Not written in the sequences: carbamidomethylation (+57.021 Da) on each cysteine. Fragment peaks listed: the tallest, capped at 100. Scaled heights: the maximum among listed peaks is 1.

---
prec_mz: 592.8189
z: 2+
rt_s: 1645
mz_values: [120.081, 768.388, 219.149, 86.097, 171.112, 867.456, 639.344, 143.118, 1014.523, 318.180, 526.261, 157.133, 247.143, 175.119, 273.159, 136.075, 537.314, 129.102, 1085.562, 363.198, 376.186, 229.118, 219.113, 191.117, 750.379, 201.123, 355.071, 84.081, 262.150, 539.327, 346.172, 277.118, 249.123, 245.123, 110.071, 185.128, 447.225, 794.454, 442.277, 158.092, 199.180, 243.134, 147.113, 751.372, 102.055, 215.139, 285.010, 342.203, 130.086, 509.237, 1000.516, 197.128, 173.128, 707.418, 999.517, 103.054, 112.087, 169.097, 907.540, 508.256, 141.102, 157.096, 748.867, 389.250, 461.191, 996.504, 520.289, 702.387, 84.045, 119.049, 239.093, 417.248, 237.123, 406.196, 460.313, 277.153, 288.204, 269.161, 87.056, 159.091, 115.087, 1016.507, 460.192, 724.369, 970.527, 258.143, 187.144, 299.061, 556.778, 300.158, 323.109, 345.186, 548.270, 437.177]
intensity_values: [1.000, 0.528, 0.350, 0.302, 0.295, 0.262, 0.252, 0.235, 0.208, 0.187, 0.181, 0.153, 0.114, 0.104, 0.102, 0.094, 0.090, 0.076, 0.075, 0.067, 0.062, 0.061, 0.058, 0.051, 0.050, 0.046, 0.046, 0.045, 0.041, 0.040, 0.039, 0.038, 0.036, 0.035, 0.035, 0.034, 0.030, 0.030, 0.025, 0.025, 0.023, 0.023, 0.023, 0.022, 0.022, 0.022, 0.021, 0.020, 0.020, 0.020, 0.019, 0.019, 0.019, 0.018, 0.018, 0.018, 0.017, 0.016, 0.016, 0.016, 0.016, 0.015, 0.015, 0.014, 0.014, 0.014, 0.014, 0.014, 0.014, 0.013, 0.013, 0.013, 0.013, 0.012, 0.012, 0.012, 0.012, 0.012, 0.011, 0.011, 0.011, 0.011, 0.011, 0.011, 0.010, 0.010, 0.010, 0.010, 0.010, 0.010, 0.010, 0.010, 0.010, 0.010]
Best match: VAFVELYTSR
Assignment confidence: confident, 99%
Chemical formula: C55H85N13O16
Precursor mass error: -0.4 ppm
Bond coverage: 9 of 9
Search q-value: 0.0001
Protein match: Protein PSP2 (PSP2, P50109)
Taxon: Saccharomyces cerevisiae
Fragment assignments: 120.08 (immonium F), 768.39 (y6), 219.15 (FV-28 internal), 86.10 (immonium L/I), 171.11 (b2), 867.46 (y7), 639.34 (y5), 143.12 (a2), 1014.52 (y8), 318.18 (b3), 526.26 (y4), 247.14 (FV internal), 175.12 (y1), 136.08 (immonium Y), 1085.56 (y9), 363.20 (y3), 376.19 (y6-17^2), 229.12 (VE internal), 219.11 (AF internal), 191.12 (AF-28 internal), 750.38 (y6-18), 201.12 (VE-28 internal), 262.15 (y2), 346.17 (y3-17), 245.12 (y2-17), 447.23 (AFVE internal), 158.09 (y1-17), 243.13 (EL internal), 102.06 (immonium E), 215.14 (EL-28 internal), 342.20 (VEL internal), 509.24 (y4-17), 112.09 (immonium R-17), 508.26 (y4-18), 996.50 (y8-18), 84.05 (immonium E-18), 417.25 (b4), 406.20 (ELY internal), 277.15 (LY internal), 345.19 (y3-18)

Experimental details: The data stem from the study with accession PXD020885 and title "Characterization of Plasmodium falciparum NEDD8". Organism: Saccharomyces cerevisiae. Sample conditions: strain: BY4741; material: anti-HA immunoprecipitate of cell lysate; genotype: wild type; treatment: anti-HA immunoprecipitation; medium: YPD; extract: in-gel tryptic digest. Proteins were proteolysed with trypsin. Spectra were recorded on Q Exactive HF using HCD fragmentation.